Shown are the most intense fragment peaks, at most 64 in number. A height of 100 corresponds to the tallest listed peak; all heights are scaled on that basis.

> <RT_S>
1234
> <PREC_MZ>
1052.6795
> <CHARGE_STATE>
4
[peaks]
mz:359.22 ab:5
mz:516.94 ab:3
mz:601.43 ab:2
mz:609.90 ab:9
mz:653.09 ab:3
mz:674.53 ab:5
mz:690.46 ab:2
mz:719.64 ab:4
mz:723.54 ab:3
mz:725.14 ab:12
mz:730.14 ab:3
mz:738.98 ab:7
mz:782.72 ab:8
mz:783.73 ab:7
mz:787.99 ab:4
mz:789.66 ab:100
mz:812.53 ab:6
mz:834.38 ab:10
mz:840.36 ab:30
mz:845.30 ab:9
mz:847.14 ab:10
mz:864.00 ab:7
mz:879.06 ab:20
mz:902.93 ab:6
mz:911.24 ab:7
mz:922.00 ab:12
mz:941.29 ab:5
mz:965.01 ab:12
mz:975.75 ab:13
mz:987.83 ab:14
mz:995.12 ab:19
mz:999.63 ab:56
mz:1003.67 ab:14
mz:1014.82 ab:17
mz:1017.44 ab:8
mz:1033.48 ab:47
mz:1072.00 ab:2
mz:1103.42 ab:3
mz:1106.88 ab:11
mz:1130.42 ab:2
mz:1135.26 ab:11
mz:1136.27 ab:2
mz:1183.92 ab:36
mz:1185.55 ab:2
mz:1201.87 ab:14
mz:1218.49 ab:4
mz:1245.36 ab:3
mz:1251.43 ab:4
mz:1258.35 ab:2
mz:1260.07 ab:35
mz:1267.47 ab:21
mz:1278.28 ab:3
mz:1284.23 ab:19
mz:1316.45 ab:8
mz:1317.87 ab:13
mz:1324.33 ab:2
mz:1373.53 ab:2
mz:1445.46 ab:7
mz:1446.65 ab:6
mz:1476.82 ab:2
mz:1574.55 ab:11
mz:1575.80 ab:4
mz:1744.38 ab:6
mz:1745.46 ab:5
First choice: [+229.1629]-NSC[+57.0215]QDS[+79.9663]EADEETS[+79.9663]PGFDEQEDGSSSQTANK[+229.1629]PSR
Estimated probability: 85%
Close rivals: [+229.1629]-NS[+79.9663]C[+57.0215]QDSEADEETS[+79.9663]PGFDEQEDGSSSQTANK[+229.1629]PSR [5%]; [+229.1629]-NSC[+57.0215]QDS[+79.9663]EADEET[+79.9663]SPGFDEQEDGSSSQTANK[+229.1629]PSR [5%]
Modifications: a TMT 6/10/11-plex tag on the N-terminus, carbamidomethylation on C3, phosphorylation on S6, phosphorylation on S13 and a TMT 6/10/11-plex tag on K30 | Molecular formula: C155[13C]8H255N45[15N]2O77P2S | Calculated monoisotopic mass: 4206.6888 Da | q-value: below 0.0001 | Protein's organism: Homo sapiens | Neutral mass: 4206.689 Da | Residues the ladder does not order: N1-S2, C3-D5, S6-E7, A8-D9, E20-D21, G22-S23, S24-K30, P31-R33
Peak identities for the first candidate: y3 359.22, y10^2+ 653.09, y12^2+ 725.14, y20^3+ 789.66, b5 834.38, y21^3+ 845.30, y14^2+ 847.14, y22^3+ 879.06, y15^2+ 911.24, y23^3+ or b13^2+ 922.00, y24^3+ 965.01, y16^2+ 975.75, y17^2+ 1033.48, b8-98 1103.42, y18^2+ 1106.88, b7 1130.42, y19^2+ 1135.26, y20^2+ 1183.92, b9-98 1218.49, y31^3+ 1260.07, y21^2+ 1267.47, b9 1316.45, y22^2+ 1317.87, b10 1445.46, b11 1574.55

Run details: Organism: Homo sapiens. Experimental condition: strain: ALL-5 primary acute lymphoblastic leukemia cells; material: cells (G1 phase, elutriated); health: acute lymphoblastic leukemia; medium: Iscove's Modified Dulbecco's Medium with supplements; extract: phosphopeptide enriched (TiO2 and Fe-NTA). Digest: trypsin. Analysis was carried out on Orbitrap Fusion Lumos. Fragment masses are of low resolution, good to about 0.5 m/z.